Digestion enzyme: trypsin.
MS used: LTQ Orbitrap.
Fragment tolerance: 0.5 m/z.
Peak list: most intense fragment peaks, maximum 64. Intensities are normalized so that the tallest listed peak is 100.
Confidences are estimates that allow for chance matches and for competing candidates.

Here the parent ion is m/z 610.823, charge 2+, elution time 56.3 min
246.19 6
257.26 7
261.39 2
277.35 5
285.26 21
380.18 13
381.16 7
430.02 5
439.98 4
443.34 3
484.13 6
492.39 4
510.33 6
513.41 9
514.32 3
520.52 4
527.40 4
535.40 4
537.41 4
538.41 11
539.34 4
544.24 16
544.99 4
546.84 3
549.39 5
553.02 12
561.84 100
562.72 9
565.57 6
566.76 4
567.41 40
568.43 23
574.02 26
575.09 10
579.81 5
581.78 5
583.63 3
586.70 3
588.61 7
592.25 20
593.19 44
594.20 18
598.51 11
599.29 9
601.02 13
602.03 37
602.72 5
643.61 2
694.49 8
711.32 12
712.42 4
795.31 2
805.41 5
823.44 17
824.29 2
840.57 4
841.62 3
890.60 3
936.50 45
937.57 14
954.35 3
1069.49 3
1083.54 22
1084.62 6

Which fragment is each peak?
510.33: y4, 823.44: y7 +EAI, 936.50: y8 +L, 1083.54: y9 +F, 285.26: b2 +HF, 527.40: b4 +LE, 598.51: b5 +A, 711.32: b6 +I, 840.57: b7 +E, 954.35: b8 +N, 805.41: y7-H2O, 380.18: b3-H2O, 257.26: a2, 602.03: precursor-H2O^2, 712.42: b6+i, 824.29: y7+i, 937.57: y8+i, 1084.62: y9+i

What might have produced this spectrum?
1) HFLEAIENNK[Label:13C(6)]	confident, 99%

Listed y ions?
y4, y7, y8 and y9.